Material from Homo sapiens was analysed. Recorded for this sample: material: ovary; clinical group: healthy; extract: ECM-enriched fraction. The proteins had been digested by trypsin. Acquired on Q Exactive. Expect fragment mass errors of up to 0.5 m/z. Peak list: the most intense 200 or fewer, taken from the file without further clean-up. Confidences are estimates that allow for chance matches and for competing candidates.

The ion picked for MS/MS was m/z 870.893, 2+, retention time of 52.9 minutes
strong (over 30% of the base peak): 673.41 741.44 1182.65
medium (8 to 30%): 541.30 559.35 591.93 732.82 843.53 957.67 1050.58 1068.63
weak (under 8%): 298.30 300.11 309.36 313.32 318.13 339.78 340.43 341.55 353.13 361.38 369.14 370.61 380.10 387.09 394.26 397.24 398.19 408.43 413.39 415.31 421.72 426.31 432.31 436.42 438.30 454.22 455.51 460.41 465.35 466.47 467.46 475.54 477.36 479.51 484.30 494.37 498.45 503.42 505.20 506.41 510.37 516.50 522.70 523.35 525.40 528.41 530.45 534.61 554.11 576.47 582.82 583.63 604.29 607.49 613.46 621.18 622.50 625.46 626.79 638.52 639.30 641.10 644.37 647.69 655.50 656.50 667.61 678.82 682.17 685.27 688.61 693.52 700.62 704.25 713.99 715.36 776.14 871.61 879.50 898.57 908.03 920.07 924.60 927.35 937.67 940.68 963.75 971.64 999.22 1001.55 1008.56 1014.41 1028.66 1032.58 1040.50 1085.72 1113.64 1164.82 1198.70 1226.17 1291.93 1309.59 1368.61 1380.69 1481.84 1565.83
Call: DGSP[Oxidation]GEPGANGLP[Oxidation]GAAGER
ID confidence: 0.75
Annotation:
mz,ion
1182.65,y13
741.44,y16++
673.41,y7
1068.63,b12
591.93,y13++
1050.58,b12-H2O
843.53,y9
541.30,b6-H2O
732.82,y16-H2O++
957.67,y10
559.35,b6
1164.82,y13-H2O
776.14,y17-H2O++
1028.66,y11
432.31,y4
415.31,y4-NH3
1085.72,y12